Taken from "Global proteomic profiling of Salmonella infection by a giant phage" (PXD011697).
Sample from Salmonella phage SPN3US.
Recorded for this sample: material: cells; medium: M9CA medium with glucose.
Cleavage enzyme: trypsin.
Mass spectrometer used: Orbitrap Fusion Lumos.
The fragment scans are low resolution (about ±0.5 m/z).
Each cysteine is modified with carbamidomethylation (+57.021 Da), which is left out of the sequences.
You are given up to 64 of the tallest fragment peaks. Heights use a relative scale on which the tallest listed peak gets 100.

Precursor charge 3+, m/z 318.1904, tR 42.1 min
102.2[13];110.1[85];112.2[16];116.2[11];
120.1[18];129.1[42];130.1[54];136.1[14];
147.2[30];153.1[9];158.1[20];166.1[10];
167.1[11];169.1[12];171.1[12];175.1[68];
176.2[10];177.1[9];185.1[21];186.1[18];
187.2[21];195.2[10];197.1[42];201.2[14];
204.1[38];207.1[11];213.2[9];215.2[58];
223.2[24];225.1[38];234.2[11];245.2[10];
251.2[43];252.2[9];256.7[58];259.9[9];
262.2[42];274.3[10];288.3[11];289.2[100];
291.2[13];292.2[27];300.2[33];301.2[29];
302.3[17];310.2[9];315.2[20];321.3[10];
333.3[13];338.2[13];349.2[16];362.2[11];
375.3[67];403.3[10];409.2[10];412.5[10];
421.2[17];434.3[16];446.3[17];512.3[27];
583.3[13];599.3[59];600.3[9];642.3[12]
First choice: KQAIHDLK (65%); SIVIAHQGK (10%)
Neutral mass: 951.549 Da
Annotation (best match):
* 147.2 = y1
* 375.3 = y3
* 512.3 = y4
* 256.7 = y4(2+)
* 310.2 = b3-18
* 300.2 = a3
* 129.1 = y1-18 or b2(2+)
* 110.1 = immonium H